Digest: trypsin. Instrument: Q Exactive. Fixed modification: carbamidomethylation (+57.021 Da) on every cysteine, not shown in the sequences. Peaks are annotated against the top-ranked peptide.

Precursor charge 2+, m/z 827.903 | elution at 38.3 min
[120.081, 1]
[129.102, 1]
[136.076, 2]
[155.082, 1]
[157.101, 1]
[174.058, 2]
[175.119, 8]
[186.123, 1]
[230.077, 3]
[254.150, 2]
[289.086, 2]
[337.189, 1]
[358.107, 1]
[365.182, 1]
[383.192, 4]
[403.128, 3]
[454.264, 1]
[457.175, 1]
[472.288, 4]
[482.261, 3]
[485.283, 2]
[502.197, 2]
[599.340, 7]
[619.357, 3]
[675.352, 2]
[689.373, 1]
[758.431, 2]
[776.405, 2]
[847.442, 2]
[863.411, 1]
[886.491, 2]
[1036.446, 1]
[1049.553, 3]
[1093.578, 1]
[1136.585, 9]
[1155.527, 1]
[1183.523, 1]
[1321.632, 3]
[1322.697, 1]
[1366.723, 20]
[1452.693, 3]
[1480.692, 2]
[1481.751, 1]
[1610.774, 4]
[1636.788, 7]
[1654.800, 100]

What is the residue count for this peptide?
Residue count: 13.

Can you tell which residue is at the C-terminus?
That is arginine (R).

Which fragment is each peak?
175.119  y1
472.288  y4
619.357  y5
1366.723  y11
1481.751  y12
174.058  b1
289.086  b2
403.128  b3
502.197  b4
1036.446  b8
1183.523  b9
1480.692  b12
758.431  y6-17
886.491  y7-17
1049.553  y8-17
1136.585  y9-17
675.352  y11-17^2+
1155.527  a9
1452.693  a12
1654.800  p
120.081  Imm-F
136.076  Imm-Y

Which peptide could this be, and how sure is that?
[Acetyl]-MDNVSYQRFPTVR, secure, 99%

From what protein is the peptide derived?
DNA-directed RNA polymerase RpoA/D/Rpb3-type domain-containing protein (LOC112291047, A9SHD1, Physcomitrium patens), residues 1 to 13.

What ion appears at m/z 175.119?
The annotation at m/z 175.119 is y1, which stands for the last residue (R), charge 1+.